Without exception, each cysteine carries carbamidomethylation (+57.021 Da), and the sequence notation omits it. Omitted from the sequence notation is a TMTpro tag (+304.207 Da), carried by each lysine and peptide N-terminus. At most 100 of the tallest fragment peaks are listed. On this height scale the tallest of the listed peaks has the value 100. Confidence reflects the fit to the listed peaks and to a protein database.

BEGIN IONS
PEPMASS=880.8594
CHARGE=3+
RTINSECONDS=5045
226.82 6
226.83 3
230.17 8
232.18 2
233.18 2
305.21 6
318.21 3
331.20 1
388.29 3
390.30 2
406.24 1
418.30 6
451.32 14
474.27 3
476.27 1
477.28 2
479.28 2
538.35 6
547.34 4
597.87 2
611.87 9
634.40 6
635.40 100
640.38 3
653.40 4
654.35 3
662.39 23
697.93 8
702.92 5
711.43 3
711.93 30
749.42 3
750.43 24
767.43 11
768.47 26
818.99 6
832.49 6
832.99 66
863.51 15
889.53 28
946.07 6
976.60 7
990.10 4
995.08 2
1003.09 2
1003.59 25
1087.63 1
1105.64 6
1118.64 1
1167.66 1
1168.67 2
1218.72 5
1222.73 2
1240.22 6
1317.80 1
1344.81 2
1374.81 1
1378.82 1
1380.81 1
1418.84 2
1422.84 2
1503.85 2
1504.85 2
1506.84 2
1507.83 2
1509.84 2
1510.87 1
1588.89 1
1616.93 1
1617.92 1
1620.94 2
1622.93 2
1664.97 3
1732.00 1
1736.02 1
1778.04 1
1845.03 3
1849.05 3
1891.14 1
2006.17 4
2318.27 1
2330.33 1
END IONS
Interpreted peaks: 451.32 -> y1 +K; 538.35 -> y2 +S; 635.40 -> y3 +P; 318.21 -> y3^2+; 750.43 -> y4 +D; 863.51 -> y5 +I; 976.60 -> y6 +I; 1105.64 -> y7 +E; 1218.72 -> y8 +L; 1317.80 -> y9 +V; 1418.84 -> y10 +T; 990.10 -> y12^2+ +KQ; 418.30 -> b1 +L; 547.34 -> b2 +E; 1222.73 -> b5 +DKQ; 611.87 -> b5^2+; 662.39 -> b6^2+ +T; 1422.84 -> b7 +V; 711.93 -> b7^2+; 768.47 -> b8^2+ +L; 1664.97 -> b9 +E; 832.99 -> b9^2+; 1778.04 -> b10 +I; 889.53 -> b10^2+; 1891.14 -> b11 +I; 946.07 -> b11^2+; 2006.17 -> b12 +D; 1003.59 -> b12^2+; 1087.63 -> y7-H2O; 702.92 -> b7-H2O^2+; 995.08 -> b12-NH3^2+; 390.30 -> a1; 305.21 -> intact tag
Shortlist:
- LEDKQTVLEIIDPSK 99%
PTMs: only the fixed ones
Formula: C100[13C]21H205N21[15N]6O36
Monoisotopic mass: 2639.5567 Da
Bond coverage: 13 of 14
Species: Bdellovibrio bacteriovorus
Residues whose order the peaks leave open: K4-Q5

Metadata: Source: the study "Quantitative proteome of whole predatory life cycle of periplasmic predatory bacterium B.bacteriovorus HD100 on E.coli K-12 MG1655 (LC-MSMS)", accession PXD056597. The sample under study is from Bdellovibrio bacteriovorus HD100. Experimental condition: strain: HD100 and K-12 MG1655; material: cell pellet; genotype: wild type; medium: Ca/HEPES buffer. Peptides were generated by digestion with trypsin. Instrument: Orbitrap Fusion Lumos.